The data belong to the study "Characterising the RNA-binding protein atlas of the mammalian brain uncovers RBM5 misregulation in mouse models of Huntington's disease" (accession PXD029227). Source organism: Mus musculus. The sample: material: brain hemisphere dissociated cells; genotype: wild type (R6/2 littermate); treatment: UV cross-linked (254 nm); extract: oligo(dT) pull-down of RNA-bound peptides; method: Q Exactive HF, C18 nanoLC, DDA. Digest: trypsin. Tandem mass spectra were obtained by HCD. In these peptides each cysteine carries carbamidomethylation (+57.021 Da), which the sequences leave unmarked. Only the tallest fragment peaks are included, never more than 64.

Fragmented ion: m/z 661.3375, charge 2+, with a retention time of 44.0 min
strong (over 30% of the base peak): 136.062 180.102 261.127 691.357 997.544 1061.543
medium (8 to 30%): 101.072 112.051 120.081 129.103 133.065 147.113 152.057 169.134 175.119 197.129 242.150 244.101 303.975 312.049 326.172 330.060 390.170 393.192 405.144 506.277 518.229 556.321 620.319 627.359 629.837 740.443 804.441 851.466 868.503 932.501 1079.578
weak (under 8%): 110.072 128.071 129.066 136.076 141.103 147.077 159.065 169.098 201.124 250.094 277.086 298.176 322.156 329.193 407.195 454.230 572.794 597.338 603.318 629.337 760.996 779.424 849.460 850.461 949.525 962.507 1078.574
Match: LM(ox)EQLANIAM(ox)R - weak, 50%; LM(ox)EQLANLAM(ox)R - weak, 50%
Fragment assignments for the leading candidate: Imm-Q 101.072 | y1 175.119 | b2-CH4SO 197.129 | b2 261.127 | y2 322.156 | b3-CH4SO 326.172 | y3-CH4SO 329.193 | b3 390.170 | y3 393.192 | int. M(ox)EQ 405.144 | b4-CH4SO 454.230 | y4 506.277 | b4 518.229 | y5-CH4SO 556.321 | y5 620.319 | y6-CH4SO 627.359 | parent-CH4SO^2+ 629.337 | y6 691.357 | y7-CH4SO 740.443 | y7 804.441 | y8-CH4SO 868.503 | y8 932.501 | y9-CH4SO 997.544 | y9 1061.543